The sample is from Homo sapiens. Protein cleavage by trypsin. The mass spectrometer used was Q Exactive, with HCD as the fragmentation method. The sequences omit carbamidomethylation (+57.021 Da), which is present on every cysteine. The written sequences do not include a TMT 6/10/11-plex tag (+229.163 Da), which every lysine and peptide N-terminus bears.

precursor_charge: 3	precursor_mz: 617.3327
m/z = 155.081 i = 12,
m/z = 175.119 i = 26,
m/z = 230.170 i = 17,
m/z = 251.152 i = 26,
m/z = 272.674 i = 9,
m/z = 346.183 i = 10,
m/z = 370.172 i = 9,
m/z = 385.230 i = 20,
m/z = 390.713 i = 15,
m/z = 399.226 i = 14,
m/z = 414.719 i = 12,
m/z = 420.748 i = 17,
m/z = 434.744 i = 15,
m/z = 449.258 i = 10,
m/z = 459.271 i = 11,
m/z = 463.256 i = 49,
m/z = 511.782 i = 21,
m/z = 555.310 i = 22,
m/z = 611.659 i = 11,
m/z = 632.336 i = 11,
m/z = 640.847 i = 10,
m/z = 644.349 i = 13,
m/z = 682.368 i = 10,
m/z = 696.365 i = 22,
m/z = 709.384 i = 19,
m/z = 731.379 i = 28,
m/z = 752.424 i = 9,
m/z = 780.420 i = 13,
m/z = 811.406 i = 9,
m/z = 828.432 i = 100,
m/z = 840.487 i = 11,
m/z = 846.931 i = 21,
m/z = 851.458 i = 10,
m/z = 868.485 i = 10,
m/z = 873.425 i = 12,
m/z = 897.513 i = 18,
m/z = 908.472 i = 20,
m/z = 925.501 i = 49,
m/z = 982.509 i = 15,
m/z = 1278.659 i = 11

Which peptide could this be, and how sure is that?
DRAPGAAGPPSGQIGNR 99%

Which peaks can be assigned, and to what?
175.119 y1, 346.183 y3, 459.271 y4, 644.349 y6, 731.379 y7, 828.432 y8, 414.719 y8²⁺, 982.509 y10, 1278.659 y14, 251.152 b2²⁺, 399.226 b6²⁺, 868.485 b7, 434.744 b7²⁺, 925.501 b8, 463.256 b8²⁺, 511.782 b9²⁺, 632.336 b12²⁺, 696.365 b13²⁺, 811.406 y8-NH3, 555.310 b3-NH3, 709.384 b5-NH3, 780.420 b6-NH3, 390.713 b6-NH3²⁺, 851.458 b7-NH3, 908.472 b8-NH3, 840.487 a7, 897.513 a8, 611.659 prec-NH3³⁺, 155.081 internal PG, 370.172 internal PSGQ, 230.170 whole tag